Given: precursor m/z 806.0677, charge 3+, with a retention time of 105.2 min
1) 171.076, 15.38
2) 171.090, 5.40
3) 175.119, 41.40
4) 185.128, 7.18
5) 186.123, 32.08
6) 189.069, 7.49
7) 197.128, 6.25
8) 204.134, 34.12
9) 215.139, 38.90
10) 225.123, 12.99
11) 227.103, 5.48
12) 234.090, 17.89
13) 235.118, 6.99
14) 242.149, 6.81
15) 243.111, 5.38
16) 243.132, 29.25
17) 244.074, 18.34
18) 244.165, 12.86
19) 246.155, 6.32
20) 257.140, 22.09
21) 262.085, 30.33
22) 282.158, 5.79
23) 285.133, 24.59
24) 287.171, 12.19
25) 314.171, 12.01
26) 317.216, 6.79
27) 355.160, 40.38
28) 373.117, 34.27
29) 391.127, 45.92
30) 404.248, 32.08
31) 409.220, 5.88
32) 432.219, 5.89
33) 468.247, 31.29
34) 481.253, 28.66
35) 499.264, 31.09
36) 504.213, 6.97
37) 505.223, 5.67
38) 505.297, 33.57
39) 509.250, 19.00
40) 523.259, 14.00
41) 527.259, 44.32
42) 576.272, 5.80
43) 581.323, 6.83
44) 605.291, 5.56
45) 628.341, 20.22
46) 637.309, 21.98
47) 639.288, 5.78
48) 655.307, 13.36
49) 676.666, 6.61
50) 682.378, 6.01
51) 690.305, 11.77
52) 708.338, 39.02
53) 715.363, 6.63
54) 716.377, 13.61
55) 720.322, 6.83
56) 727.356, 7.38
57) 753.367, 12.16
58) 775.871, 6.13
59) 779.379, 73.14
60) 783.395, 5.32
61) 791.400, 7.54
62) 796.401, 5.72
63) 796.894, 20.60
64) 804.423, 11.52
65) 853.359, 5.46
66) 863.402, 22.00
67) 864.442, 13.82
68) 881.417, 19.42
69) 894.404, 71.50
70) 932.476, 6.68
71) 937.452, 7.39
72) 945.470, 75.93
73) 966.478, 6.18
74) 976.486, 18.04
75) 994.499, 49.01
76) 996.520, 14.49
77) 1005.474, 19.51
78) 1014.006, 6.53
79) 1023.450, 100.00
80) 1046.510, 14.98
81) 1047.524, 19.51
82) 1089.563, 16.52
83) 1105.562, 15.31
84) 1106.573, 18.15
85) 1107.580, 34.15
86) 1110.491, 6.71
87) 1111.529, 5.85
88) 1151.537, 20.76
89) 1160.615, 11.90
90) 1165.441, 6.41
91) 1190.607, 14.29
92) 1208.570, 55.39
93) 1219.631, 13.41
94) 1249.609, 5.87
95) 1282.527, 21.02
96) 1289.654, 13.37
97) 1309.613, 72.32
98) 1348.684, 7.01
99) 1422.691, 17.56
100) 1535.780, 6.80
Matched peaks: y1 = 175.119; y2 = 246.155; y3 = 409.220; y4 = 523.259; y5 = 637.309; y6 = 708.338; y7 = 779.379; y8 = 894.404; y9 = 1023.450; y10 = 1151.537; y10²⁺ = 576.272; y11 = 1208.570; y12 = 1309.613; y12²⁺ = 655.307; y13 = 1422.691; y14 = 1535.780; y17²⁺ = 945.470; y18²⁺ = 1014.006; b2 = 243.132; b4 = 527.259; b6 = 753.367; b7 = 881.417; b8 = 994.499; b9 = 1107.580; y18-NH3²⁺ = 1005.474; b2-H2O = 225.123; b4-H2O = 509.250; b7-H2O = 863.402; b8-H2O = 976.486; b9-H2O = 1089.563; b10-H2O = 1190.607; a2 = 215.139; a4 = 499.264; GK internal = 186.123; PE internal = 227.103; HP internal = 235.118; QL internal = 242.149; FH-CO internal = 257.140; FH internal = 285.133; TGK internal = 287.171; PEQ internal = 355.160; PEQL internal = 468.247; PEQLIT internal = 682.378
Rank 1: Q[Deamidated]LFHPEQLITGKEDAANNYAR
Confidence: near certain, 98%
Alternatives: nothing close
PTMs: deamidation on Q1
Molecular formula: C106H162N30O35
Theoretical neutral mass: 2415.1819 Da
Mass error: -0.3 ppm
Cleavages seen: 18 of 20
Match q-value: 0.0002
Residues whose order the peaks leave open: Q1-L2, P5-E6

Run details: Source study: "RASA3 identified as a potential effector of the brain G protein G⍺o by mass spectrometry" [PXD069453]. The sample under study is from Mus musculus. Sample details: material: whole brain lysate immunoprecipitate; treatment: anti-Gαo IP, GTPγS; dose: 100 µM nucleotide; extract: gel plug in-gel tryptic digest. Cleaved with trypsin. Instrument: Q Exactive Plus; fragmentation: HCD.